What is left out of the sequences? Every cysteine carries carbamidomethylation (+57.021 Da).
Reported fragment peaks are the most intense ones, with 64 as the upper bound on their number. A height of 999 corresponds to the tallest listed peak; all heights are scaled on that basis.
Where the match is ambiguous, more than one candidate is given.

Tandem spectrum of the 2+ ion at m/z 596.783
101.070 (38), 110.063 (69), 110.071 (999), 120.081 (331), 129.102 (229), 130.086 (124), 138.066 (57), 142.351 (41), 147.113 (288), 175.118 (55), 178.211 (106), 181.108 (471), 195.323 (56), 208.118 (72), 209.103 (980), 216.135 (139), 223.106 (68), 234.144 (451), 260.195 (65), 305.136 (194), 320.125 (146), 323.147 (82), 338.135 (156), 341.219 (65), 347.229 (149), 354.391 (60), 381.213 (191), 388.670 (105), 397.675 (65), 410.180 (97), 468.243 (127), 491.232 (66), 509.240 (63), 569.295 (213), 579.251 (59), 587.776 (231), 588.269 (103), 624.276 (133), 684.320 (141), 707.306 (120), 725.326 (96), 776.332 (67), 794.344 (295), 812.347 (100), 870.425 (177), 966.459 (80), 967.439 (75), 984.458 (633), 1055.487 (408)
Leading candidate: HANSVDTSFSK - 99%
Mods: none; Elemental formula: C50H77N15O19; Monoisotopic mass: 1191.5520 Da; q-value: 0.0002; Observed mass: 1191.551 Da; Order not fixed by the main ion series: none
Fragment matches: 147.113 = y1 +K, 234.144 = y2 +S, 381.213 = y3 +F, 468.243 = y4 +S, 569.295 = y5 +T, 684.320 = y6 +D, 870.425 = y8 +SV, 984.458 = y9 +N, 1055.487 = y10 +A, 209.103 = b2 +HA, 323.147 = b3 +N, 410.180 = b4 +S, 509.240 = b5 +V, 624.276 = b6 +D, 725.326 = b7 +T, 812.347 = b8 +S, 129.102 = y1-18, 130.086 = y1-17, 216.135 = y2-18, 966.459 = y9-18, 967.439 = y9-17, 305.136 = b3-18, 491.232 = b5-18, 707.306 = b7-18, 794.344 = b8-18, 397.675 = b8-18(2+), 181.108 = a2, 587.776 = p-18(2+), 588.269 = p-17(2+), 110.071 = H immonium, 120.081 = F immonium

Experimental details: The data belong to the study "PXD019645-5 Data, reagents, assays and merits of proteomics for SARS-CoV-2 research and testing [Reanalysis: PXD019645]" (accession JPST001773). Digest: trypsin. The mass spectrometer was Orbitrap Fusion Lumos.